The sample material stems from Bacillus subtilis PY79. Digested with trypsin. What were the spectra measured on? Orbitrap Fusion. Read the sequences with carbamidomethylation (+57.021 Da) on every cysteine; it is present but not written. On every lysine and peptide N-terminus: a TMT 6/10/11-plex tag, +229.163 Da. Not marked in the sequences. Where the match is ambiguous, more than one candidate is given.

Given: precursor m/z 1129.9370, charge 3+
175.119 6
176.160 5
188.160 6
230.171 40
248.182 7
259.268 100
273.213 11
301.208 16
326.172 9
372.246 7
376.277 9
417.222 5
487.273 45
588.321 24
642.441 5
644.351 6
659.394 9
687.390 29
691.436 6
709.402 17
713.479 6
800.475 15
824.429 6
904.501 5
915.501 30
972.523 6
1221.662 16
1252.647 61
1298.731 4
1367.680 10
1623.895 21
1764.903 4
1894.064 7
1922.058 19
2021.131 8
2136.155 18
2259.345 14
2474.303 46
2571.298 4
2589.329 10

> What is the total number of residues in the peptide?
Peptide length = 31 residues.

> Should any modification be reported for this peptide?
Yes, it has deamidation on N7 and deamidation on N19.

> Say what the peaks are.
175.119 -> y1 +R, 417.222 -> y5, 644.351 -> y7 +NI, 904.501 -> y9 +FI, 1252.647 -> y12 +GQY, 1367.680 -> y13 +N(deam), 1764.903 -> y17, 301.208 -> b1 +A, 372.246 -> b2 +A, 487.273 -> b3 +D, 588.321 -> b4 +T, 687.390 -> b5 +V, 800.475 -> b6 +I, 915.501 -> b7 +N(deam), 972.523 -> b8 +G, 1298.731 -> b11 +VAR, 1623.895 -> b14 +PID, 1922.058 -> b17 +IGQ, 2021.131 -> b18 +V, 2136.155 -> b19 +N(deam), 2571.298 -> y25-NH3, 273.213 -> a1, 659.394 -> a5, 1894.064 -> a17, 326.172 -> int(PID), 230.171 -> cleaved tag

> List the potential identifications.
AADTVIN(deam)GVARPIDIGQVN(deam)GQYFINIAGGGR 0.99

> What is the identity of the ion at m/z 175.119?
The ion at m/z 175.119 is y1, corresponding to the last residue (R), charge 1+.

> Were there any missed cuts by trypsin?
None present.

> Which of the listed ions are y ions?
y1, y5, y7, y9, y12, y13 and y17.

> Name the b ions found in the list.
b1, b2, b3, b4, b5, b6, b7, b8, b11, b14, b17, b18 and b19.